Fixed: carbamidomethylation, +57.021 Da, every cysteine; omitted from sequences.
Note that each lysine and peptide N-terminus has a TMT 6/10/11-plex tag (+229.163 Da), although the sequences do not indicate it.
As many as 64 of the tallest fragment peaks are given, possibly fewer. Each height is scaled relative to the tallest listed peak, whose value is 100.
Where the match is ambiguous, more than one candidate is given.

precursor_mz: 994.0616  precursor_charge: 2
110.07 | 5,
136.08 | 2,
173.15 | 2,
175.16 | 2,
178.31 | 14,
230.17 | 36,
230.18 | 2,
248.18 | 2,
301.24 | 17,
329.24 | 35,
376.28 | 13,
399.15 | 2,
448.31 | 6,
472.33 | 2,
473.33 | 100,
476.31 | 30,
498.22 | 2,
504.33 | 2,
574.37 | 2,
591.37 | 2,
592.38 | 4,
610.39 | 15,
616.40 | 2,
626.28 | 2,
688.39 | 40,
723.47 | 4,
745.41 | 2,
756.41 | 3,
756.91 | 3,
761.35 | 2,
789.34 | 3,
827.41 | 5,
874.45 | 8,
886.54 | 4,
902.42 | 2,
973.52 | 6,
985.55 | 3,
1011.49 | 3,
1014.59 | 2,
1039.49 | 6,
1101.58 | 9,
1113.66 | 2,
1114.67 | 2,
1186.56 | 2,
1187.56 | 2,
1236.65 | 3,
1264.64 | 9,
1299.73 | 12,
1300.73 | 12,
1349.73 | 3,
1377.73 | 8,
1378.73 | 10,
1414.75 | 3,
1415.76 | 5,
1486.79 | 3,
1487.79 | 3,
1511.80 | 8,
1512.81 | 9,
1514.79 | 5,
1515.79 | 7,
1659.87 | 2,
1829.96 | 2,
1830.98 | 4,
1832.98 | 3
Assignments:
- y1, 376.28
- y2, 473.33
- y3, 610.39
- y4, 723.47
- y5, 886.54
- y6, 1014.59
- y7, 1113.66
- y9, 1299.73
- y10, 1414.75
- y11, 1511.80
- y11++, 756.41
- b1, 329.24
- b2, 476.31
- b4, 688.39
- b5, 745.41
- b6, 874.45
- b7, 973.52
- b8, 1101.58
- b9, 1264.64
- b10, 1377.73
- b11, 1514.79
- y3-H2O, 592.38
- a1, 301.24
- a2, 448.31
- a9, 1236.65
- a10, 1349.73
- a11, 1486.79
- parent-NH3++, 985.55
- PN(deam)GE internal, 399.15
- PN(deam)GEV internal, 498.22
- PN(deam)GEVQ internal, 626.28
- Imm-H, 110.07
- Imm-Y, 136.08
- whole tag, 230.17
- y11++ M+1, 756.91
- y7 M+1, 1114.67
- y9 M+1, 1300.73
- b10 M+1, 1378.73
- y10 M+1, 1415.76
- a11 M+1, 1487.79
- y11 M+1, 1512.81
- b11 M+1, 1515.79
Call: VFPN(deam)GEVQYLHPK [very strong]
Modified residues: deamidation on N4
Formula: C88[13C]8H145N19[15N]2O24
Mass error: +5.3 ppm
Intensity explained: 87%
Bonds covered: 12 of 12
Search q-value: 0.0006

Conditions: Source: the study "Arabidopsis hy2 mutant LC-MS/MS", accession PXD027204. In terms of species, the sample is from Arabidopsis thaliana. Experimental condition: strain: Col-4; material: seedlings; genotype: wild type; medium: half-strength Murashige and Skoog, 1% sucrose, agar; fraction: 5. The peptides result from digestion with trypsin. Instrument: Orbitrap Fusion Lumos, HCD.